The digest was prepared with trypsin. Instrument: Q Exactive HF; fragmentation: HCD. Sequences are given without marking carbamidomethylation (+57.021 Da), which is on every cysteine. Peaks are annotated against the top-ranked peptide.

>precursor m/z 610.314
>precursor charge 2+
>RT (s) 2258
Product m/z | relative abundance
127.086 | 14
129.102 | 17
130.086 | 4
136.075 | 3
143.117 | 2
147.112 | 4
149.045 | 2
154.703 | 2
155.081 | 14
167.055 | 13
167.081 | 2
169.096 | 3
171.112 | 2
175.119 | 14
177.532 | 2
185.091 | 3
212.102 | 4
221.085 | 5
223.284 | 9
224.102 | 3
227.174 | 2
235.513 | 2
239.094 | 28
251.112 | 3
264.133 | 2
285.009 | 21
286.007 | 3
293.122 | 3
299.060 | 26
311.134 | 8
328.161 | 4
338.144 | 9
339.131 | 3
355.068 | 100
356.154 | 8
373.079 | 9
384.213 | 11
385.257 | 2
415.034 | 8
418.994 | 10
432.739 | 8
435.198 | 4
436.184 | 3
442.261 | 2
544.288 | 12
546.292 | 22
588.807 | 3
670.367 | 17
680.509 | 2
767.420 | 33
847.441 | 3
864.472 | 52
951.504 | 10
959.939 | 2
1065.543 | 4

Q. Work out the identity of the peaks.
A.
y1	175.119
y3	385.257
y6	670.367
y7	767.420
y7 2+	384.213
y8	864.472
y8 2+	432.739
y9	951.504
y10	1065.543
b2	155.081
b4	356.154
y8-NH3	847.441
b3-H2O	251.112
b4-H2O	338.144
b4-NH3	339.131
b5-H2O	435.198
b5-NH3	436.184
a2	127.086
a4	328.161

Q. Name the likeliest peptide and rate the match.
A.
1. GPNSPPPGMPLR: 0.99

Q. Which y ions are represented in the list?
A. y1, y3, y6, y7, y8, y9 and y10.